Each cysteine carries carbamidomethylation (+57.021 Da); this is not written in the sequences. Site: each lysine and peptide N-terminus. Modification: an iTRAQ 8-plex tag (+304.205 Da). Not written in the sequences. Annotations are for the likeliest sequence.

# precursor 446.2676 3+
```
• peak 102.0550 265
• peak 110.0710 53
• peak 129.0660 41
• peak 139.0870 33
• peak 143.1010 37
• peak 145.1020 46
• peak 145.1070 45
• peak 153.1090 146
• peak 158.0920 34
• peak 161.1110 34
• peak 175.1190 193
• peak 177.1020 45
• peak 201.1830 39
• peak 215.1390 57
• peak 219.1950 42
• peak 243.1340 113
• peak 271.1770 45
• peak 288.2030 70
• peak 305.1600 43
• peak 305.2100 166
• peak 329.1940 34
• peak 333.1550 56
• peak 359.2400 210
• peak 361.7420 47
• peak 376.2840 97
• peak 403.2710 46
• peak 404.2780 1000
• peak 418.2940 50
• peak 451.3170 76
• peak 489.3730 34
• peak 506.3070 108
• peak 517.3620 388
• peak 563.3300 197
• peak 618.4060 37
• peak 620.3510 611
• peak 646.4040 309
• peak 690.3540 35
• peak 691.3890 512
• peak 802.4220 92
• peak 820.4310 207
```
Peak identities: 175.1190 = y1 +R, 288.2030 = y2 +L, 359.2400 = y3 +A, 506.3070 = y4 +F, 563.3300 = y5 +G, 620.3510 = y6 +G, 691.3890 = y7 +A, 820.4310 = y8 +Q(deam), 404.2780 = b1 +V, 517.3620 = b2 +L, 646.4040 = b3 +Q(deam), 158.0920 = y1-NH3, 271.1770 = y2-NH3, 376.2840 = a1, 489.3730 = a2, 129.0660 = int(AG), 215.1390 = int(LQ(deam)-CO), 243.1340 = int(LQ(deam)), 333.1550 = int(AGGF), 305.2100 = cleaved tag
Candidate sequences:
- VLQ(deam)AGGFALR - 0.99
PTMs: deamidation on Q3
Elemental formula: C54[13C]7H101N16[15N]O16
Mass error: -0.6 ppm
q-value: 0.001
From protein: Methyltransferase (PTTT1_LOCUS47753, A0A8J9X895)
Taxon: Phaeodactylum tricornutum
Observed mass: 1335.781 Da

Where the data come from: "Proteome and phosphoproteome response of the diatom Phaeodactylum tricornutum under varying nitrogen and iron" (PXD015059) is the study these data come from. This one is from Phaeodactylum tricornutum. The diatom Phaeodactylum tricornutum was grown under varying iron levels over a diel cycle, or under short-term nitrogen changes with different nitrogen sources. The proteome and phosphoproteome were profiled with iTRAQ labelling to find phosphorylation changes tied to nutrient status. Sample conditions: material: cells. Digestion enzyme: trypsin. Spectra from LTQ Orbitrap Velos.